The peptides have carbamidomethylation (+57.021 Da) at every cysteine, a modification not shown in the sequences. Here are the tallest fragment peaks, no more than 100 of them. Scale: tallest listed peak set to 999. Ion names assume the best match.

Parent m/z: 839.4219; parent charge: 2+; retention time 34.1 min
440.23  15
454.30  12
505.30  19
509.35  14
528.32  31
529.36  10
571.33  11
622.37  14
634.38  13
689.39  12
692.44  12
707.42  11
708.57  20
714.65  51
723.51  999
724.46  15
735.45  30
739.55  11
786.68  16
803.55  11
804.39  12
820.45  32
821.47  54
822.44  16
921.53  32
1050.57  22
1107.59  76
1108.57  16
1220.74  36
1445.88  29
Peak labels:
505.30 → y5
634.38 → y6
735.45 → y7
921.53 → y9
1050.57 → y10
1107.59 → y11
1220.74 → y12
1445.88 → y14
723.51 → y14^2
571.33 → b5
714.65 → y14-H2O^2
440.23 → b4-H2O
1108.57 → y11 isotope
Match: TMPQLGESVTEGTISK, very strong
Mods: none
Chemical formula: C70H120N18O27S
Monoisotopic mass: 1676.8291 Da
Error: +0.1 ppm
Explained intensity: 82%
Backbone bonds with an ion: 8 of 15
Source protein: Lipoamide acyltransferase component of branched-chain alpha-keto acid dehydrogenase complex (bfmBB, P37942)
Neutral mass: 1676.829 Da
Peptide ends: one end was not made by the enzyme
Order not shown by the fragments: T1-M2, P3-Q4, S8-V9, G12-K16

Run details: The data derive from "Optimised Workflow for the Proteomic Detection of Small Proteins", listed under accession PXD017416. The sample was taken from Bacillus subtilis subsp. subtilis str. 168. Proteins were subjected to digestion with trypsin. The fragments were produced by CID. Fragment tolerance: 0.5 m/z.